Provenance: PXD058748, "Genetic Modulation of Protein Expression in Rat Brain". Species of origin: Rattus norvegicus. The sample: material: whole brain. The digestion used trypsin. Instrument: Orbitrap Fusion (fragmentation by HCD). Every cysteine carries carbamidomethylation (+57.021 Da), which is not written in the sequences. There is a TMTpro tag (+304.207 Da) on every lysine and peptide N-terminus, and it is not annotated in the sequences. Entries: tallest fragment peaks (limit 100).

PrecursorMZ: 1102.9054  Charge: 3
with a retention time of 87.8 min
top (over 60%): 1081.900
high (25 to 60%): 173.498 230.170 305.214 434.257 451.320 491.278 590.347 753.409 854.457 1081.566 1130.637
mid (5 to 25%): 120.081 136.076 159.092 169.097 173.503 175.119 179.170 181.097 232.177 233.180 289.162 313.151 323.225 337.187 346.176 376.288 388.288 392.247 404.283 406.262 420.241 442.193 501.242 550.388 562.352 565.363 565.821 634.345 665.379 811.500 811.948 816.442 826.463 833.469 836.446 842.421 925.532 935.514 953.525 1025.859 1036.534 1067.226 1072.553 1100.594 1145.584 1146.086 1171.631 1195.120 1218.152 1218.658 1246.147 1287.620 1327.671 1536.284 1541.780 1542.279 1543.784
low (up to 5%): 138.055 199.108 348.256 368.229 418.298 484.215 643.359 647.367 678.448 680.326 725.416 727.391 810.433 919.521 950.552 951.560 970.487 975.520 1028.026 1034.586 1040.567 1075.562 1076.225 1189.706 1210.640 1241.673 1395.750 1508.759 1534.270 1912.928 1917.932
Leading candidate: EGVYTVFAPTNEAFQAM(+15.99)PPEELNK
Probability correct: 90%
Modifications: oxidation on M17; Molecular formula: C137[13C]14H230N30[15N]4O46S; Calculated monoisotopic mass: 3305.6775 Da; Share of listed intensity explained: 42%; Backbone bonds with an ion: 12 of 23; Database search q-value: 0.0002; Precursor neutral mass: 3305.694 Da; Residues the ladder does not order: P9-M17, P18-E21
Annotation: 120.081 (immonium F), 136.076 (immonium Y), 305.214 (tag ion), 313.151 (internal PTN), 406.262 (a1), 434.257 (b1), 442.193 (internal PTNE), 451.320 (y1), 491.278 (b2), 562.352 (a3), 565.363 (y2), 565.821 (y7^2+), 590.347 (b3), 678.448 (y3), 680.326 (internal PPEELN), 725.416 (a4), 753.409 (b4), 826.463 (a5), 836.446 (b5-H2O), 854.457 (b5), 925.532 (a6), 935.514 (b6-H2O), 953.525 (b6), 1081.566 (precursor-CH4SO^3+), 1100.594 (b7), 1130.637 (y7), 1171.631 (b8)